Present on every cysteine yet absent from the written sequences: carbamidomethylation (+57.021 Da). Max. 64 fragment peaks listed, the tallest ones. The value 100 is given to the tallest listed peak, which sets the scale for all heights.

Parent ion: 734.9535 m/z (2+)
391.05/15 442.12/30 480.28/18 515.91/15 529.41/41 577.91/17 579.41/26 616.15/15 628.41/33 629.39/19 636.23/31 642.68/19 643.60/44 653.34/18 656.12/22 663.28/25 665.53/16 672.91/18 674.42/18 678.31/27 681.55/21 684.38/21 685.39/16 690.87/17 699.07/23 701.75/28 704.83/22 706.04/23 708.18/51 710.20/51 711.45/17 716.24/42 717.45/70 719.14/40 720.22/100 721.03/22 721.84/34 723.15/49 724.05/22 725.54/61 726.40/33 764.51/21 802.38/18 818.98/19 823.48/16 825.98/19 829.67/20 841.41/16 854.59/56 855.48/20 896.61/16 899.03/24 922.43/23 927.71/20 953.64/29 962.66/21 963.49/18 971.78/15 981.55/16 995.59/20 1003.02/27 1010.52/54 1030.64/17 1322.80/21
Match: EPTSTVLLVLGVLK
Estimated confidence: highly likely
Modified residues: none
Molecular formula: C68H121N15O20
Theoretical neutral mass: 1467.8912 Da
Precursor mass error: +0.8 ppm
Matched intensity: 18%
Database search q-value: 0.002
Species: Ceratopteris richardii
Neutral mass: 1467.892 Da
Order not shown by the fragments: E1-T5, L10-L13
Assigned peaks: p-H2O²⁺ at 725.54, y8 at 854.59, y5 at 529.41, y6 at 628.41, y9 at 953.64, b9-H2O at 922.43, b13 at 1322.80, y8 isotope at 855.48, b8-H2O at 823.48, b8 at 841.41

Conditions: The sample derives from Ceratopteris richardii. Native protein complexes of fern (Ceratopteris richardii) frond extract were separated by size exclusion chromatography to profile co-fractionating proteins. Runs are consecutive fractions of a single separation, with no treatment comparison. Conditions of this sample: run type: fraction series; material: frond extract; extract: native extract, size exclusion chromatography. The protease used was trypsin. The instrument was Orbitrap Fusion. Low-resolution MS/MS; allow 0.5 m/z on fragment masses.